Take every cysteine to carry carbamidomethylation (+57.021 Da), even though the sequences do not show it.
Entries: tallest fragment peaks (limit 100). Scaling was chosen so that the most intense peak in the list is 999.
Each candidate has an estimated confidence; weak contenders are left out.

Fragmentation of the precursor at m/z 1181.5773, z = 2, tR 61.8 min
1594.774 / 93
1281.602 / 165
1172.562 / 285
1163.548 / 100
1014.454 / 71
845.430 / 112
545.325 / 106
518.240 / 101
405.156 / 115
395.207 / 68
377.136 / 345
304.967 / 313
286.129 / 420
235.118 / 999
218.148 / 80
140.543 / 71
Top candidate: HPCFIIAEIGQNHQGDIDVAK [0.90]
Matched intensity: 70% | Bond coverage: 6 of 20 | Protein: N-acetylneuraminate-9-phosphate synthase (Nans, Q99J77) | Protein's organism: Mus musculus | Observed mass: 2361.140 Da | Order not fixed by the main ion series: H1-P2, C3-I6, A7-I9, G10-H13, Q14-D16, I17-V19, A20-K21
Ions assigned: y2 (218.148), b2 (235.118), b3-H2O (377.136), int PCF (405.156), int PCFI (518.240), y5 (545.325), y8 (845.430), parent-H2O(2+) (1172.562), y12 (1281.602), y15 (1594.774)

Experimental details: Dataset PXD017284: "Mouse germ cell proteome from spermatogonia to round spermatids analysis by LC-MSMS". Material from Mus musculus was analysed. Sample conditions: material: male germ cells; fraction: fraction 2. For digestion, trypsin was used. For these measurements the instrument was Q Exactive HF and fragmentation was done by HCD.